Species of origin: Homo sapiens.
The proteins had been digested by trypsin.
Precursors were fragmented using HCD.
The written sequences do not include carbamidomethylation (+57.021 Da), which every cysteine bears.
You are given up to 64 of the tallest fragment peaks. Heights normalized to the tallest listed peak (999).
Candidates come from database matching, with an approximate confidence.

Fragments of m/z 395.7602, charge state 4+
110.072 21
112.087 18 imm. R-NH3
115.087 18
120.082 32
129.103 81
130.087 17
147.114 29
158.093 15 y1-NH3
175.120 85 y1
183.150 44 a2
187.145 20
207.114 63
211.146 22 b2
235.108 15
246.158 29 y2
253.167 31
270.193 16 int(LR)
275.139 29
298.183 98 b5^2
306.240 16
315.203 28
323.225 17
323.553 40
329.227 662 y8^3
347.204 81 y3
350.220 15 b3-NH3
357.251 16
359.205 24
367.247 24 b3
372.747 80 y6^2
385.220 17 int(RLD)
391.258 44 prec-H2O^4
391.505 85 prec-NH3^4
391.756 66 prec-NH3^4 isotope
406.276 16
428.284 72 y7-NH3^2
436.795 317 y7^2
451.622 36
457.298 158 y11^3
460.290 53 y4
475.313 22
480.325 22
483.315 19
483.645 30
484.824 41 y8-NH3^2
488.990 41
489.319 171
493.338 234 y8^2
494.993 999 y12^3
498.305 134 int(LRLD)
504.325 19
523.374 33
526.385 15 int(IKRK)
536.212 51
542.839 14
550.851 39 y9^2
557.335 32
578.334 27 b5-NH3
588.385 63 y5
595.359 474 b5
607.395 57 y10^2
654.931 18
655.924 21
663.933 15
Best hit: PLRLDIKRKLTAR (almost certain, 99%)
PTMs: none | Theoretical neutral mass: 1579.0046 Da | Explained intensity: 79% | Cleavages seen: 12 of 12 | From protein: Coatomer subunit beta' (COPB2, P35606) | Protein positions: 2-14 | Taxon: Homo sapiens | Neutral mass: 1579.012 Da